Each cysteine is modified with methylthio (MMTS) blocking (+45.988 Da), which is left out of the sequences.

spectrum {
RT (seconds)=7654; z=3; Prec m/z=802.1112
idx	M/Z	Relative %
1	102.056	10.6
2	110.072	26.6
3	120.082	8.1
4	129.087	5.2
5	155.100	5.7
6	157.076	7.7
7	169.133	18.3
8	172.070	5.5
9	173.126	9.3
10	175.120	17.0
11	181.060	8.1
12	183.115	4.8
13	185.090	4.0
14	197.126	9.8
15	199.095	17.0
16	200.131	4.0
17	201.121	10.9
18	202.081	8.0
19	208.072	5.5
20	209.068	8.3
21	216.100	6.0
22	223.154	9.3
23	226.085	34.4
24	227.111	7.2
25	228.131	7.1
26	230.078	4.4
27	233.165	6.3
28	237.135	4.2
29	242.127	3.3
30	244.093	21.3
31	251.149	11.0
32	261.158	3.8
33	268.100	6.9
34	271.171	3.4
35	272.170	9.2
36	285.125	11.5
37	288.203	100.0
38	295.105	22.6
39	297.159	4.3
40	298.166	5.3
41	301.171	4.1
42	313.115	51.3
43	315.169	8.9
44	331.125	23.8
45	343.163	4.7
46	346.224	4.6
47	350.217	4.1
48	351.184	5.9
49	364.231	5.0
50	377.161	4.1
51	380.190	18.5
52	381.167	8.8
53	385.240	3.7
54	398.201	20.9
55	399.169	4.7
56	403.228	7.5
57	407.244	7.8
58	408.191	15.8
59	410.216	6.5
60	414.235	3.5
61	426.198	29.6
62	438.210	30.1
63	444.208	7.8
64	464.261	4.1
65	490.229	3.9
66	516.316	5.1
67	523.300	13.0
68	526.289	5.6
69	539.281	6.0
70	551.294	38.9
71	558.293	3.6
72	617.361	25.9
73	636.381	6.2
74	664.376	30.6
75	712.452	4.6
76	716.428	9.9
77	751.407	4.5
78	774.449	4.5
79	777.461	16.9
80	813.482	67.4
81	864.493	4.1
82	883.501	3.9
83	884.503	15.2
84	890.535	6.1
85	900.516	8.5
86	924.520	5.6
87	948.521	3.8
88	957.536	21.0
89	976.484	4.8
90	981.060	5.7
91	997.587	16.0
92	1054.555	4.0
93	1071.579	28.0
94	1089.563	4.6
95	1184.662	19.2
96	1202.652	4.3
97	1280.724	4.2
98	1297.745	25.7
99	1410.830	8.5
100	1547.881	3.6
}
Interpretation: ENSLISNVHILLNGSPVTLDIR [near certain]
Formula: C105H178N30O34
Monoisotopic mass: 2403.3122 Da
Mass error: -0.2 ppm
Order not fixed by the main ion series: E1-N2, S6-V8
Interpreted peaks:
102.056  a1
110.072  imm H
172.070  int. NG
175.120  y1
202.081  int. NS
216.100  a2
223.154  int. HI-CO
226.085  b2-H2O
237.135  int. VH
244.093  b2
251.149  int. HI
288.203  y2
313.115  b3-H2O
331.125  b3
350.217  int. VHI
364.231  int. HIL
403.228  y3
407.244  y7++
414.235  int. ISNV
426.198  b4-H2O
438.210  int. SNVH
444.208  b4
464.261  int. NVHI
516.316  y4
526.289  int. PVTLD
539.281  b5-H2O
617.361  y5
716.428  y6
774.449  y14++
813.482  y7
900.516  y8
924.520  y17++
957.536  y9
976.484  b9-H2O
981.060  y18++
1054.555  y10-NH3
1071.579  y10
1089.563  b10-H2O
1184.662  y11
1202.652  b11-H2O
1280.724  y12-NH3
1297.745  y12
1410.830  y13
1547.881  y14

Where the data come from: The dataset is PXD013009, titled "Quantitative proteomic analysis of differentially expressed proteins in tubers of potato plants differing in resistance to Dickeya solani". The sample derives from Solanum tuberosum. Sample conditions: material: tuber tissue. Digest: trypsin. Instrument: Q Exactive.